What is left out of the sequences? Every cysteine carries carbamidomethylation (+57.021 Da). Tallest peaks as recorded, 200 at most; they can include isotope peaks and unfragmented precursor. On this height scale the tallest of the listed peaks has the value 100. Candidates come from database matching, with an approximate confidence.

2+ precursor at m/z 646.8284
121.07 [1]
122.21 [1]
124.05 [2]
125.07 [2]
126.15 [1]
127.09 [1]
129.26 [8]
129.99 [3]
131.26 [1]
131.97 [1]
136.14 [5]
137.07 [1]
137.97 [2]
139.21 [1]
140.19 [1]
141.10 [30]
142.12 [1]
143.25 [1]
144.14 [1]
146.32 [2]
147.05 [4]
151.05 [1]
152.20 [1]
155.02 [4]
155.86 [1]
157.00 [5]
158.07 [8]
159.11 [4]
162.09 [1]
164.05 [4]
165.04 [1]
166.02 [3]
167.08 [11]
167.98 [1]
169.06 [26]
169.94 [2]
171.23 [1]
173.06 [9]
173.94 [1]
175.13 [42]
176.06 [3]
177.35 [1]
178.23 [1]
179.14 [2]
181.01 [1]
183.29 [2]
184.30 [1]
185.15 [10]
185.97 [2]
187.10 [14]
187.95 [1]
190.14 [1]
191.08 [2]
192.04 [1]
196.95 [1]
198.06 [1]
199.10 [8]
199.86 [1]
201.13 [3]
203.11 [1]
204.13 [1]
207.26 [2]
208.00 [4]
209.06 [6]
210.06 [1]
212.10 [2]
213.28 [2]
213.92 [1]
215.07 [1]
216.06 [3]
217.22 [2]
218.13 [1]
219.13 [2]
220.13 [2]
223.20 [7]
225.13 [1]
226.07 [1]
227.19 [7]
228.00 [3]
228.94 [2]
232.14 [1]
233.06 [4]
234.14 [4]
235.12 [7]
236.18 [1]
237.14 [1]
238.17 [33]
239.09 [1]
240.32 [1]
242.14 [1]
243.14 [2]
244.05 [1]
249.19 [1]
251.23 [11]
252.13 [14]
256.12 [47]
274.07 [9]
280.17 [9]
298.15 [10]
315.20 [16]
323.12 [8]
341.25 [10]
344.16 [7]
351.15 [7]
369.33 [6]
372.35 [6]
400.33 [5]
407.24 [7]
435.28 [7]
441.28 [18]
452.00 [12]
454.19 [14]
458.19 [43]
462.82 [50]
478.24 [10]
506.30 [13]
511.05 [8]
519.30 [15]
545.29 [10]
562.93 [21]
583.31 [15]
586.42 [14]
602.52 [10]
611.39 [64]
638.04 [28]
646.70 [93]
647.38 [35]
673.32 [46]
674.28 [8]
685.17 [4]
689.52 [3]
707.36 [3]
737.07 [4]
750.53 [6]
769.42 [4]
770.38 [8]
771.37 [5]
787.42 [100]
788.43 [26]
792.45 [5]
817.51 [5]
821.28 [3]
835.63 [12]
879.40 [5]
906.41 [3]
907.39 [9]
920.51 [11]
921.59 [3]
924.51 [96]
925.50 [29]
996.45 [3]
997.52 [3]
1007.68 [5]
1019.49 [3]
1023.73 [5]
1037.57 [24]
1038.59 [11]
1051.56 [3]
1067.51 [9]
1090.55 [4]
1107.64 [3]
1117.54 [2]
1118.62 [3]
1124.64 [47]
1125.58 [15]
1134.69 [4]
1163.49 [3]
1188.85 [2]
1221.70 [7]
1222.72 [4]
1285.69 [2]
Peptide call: APSLHNSQPWR (high, 99%)
Mods: none; Calculated monoisotopic mass: 1291.6422 Da; Explained intensity: 60%; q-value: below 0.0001; Precursor neutral mass: 1291.642 Da
Explained peaks: a2 = 141.10, y1-NH3 = 158.07, b2 = 169.06, y1 = 175.13, b3-H2O = 238.17, b3 = 256.12, a4 = 341.25, y2-NH3 = 344.16, b4-H2O = 351.15, b4 = 369.33, y3-NH3 = 441.28, y3 = 458.19, y7²⁺ = 462.82, b5 = 506.30, y8²⁺ = 519.30, y9²⁺ = 562.93, y4 = 586.42, y10²⁺ = 611.39, precursor-H2O²⁺ = 638.04, y5 = 673.32, y5 iso1 = 674.28, b7 = 707.36, y6-H2O = 769.42, y6-NH3 = 770.38, y6 = 787.42, y6 iso1 = 788.43, y7-H2O = 906.41, y7-NH3 = 907.39, y7 = 924.51, y7 iso1 = 925.50, y8-H2O = 1019.49, y8 = 1037.57, y8 iso1 = 1038.59, a10 = 1090.55, y9-NH3 = 1107.64, b10 = 1118.62, y9 = 1124.64, y9 iso1 = 1125.58, y10 = 1221.70, y10 iso1 = 1222.72

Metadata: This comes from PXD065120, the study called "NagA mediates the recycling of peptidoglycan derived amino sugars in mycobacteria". The analysed material came from Mycolicibacterium smegmatis. Sample details: material: whole cells; medium: Middlebrook 7H9; time: mid-exponential phase (OD600 0.8); genotype: nagA deletion mutant. Proteins were subjected to digestion with trypsin. The spectra were recorded on Orbitrap Fusion. Fragment masses are of low resolution, good to about 0.5 m/z.